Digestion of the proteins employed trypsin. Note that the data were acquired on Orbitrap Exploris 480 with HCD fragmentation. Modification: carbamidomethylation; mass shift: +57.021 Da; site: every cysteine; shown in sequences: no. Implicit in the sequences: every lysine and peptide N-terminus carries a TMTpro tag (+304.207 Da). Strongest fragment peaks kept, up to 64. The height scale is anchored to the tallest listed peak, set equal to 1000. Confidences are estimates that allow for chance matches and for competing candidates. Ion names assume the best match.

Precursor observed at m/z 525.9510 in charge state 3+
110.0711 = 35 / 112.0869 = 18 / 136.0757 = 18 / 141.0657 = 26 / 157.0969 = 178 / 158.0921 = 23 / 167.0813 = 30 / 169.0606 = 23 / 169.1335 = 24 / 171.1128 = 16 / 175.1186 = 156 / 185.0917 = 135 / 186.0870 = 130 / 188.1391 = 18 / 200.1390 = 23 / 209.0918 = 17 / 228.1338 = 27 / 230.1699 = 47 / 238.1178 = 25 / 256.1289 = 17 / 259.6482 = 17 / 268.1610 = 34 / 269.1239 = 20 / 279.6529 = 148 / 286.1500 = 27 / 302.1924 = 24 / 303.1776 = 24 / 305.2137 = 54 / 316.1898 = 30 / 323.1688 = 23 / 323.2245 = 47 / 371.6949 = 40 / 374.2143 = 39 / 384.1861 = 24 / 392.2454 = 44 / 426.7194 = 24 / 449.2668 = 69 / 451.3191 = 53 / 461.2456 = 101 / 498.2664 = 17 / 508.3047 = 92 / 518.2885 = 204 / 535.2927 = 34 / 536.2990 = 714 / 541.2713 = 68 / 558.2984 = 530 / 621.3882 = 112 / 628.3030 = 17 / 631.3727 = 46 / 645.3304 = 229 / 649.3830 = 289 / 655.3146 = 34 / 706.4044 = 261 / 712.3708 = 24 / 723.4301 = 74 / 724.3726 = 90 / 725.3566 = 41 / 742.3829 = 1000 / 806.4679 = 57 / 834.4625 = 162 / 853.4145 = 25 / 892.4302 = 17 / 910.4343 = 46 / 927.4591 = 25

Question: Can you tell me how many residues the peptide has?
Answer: It has 13 residues.

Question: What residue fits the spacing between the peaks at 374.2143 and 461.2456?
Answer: For a gap of 87.0313, the match is serine (S), with residue mass 87.0320.

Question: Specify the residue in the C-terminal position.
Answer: R, that is, arginine.

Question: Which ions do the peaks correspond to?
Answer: 175.1186 is y_1 | 303.1776 is y_2 | 374.2143 is y_3 | 461.2456 is y_4 | 558.2984 is y_5 | 279.6529 is y_5(2+) | 645.3304 is y_6 | 323.1688 is y_6(2+) | 742.3829 is y_7 | 371.6949 is y_7(2+) | 927.4591 is y_9 | 392.2454 is b_1 | 449.2668 is b_2 | 536.2990 is b_3 | 649.3830 is b_4 | 706.4044 is b_5 | 834.4625 is b_6 | 158.0921 is y_1-NH3 | 286.1500 is y_2-NH3 | 541.2713 is y_5-NH3 | 628.3030 is y_6-NH3 | 724.3726 is y_7-H2O | 725.3566 is y_7-NH3 | 853.4145 is y_8-NH3 | 426.7194 is y_8-H2O(2+) | 910.4343 is y_9-NH3 | 518.2885 is b_3-H2O | 631.3727 is b_4-H2O | 508.3047 is a_3 | 621.3882 is a_4 | 806.4679 is a_6 | 157.0969 is int. PS-CO | 167.0813 is int. PS-H2O | 171.1128 is int. LG | 185.0917 is int. PS | 186.0870 is int. GQ | 238.1178 is int. PSA-H2O | 256.1289 is int. PSA | 384.1861 is int. PSAQ | 112.0869 is imm R-NH3 | 305.2137 is tag ion

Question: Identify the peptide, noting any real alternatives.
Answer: SGSLGQPSPSAQR
Reliability: firm, 99%
Close rivals: none in contention

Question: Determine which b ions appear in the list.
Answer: b1, b2, b3, b4, b5 and b6.

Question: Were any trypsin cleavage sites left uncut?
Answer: Count: 0.